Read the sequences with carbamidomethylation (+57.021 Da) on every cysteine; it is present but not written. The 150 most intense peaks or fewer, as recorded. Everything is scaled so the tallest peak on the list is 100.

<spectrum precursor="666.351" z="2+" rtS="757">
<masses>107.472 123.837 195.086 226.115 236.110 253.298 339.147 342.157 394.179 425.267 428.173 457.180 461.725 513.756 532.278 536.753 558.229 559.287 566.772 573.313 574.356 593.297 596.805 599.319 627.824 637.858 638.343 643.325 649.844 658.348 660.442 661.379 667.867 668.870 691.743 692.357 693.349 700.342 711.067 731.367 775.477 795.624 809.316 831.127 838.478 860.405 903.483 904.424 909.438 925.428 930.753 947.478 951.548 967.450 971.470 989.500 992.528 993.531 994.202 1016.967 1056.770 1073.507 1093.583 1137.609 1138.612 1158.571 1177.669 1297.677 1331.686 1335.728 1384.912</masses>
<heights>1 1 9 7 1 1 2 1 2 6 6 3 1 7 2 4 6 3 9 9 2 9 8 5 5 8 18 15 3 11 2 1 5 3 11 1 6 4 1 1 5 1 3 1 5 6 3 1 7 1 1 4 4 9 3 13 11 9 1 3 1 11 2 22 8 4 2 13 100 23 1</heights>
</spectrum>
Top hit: GHFDTLSKGELK
ID confidence: strong, 90%
Runners-up: none
Formula: C59H94N16O19 | Theoretical neutral mass: 1330.6881 Da | Matched intensity: 35% | Bond coverage: 8 of 11 | Protein: Protein S100-A12 (S100A12, P80511) | Position in protein: 23-34 | Taxon: Homo sapiens | Stretches of unproven order: G1-H2, K8-E10
Fragment assignments:
mz,ion
1331.686,precursor
1137.609,y10
593.297,b11^2
195.086,b2
1138.612,y10 isotope
558.229,b5
536.753,b10^2
457.180,b4
574.356,y5
661.379,y6
342.157,b3

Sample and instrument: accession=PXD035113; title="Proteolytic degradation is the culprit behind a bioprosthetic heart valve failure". Source organism: Homo sapiens. Protease used: trypsin. The peptides were measured on maXis.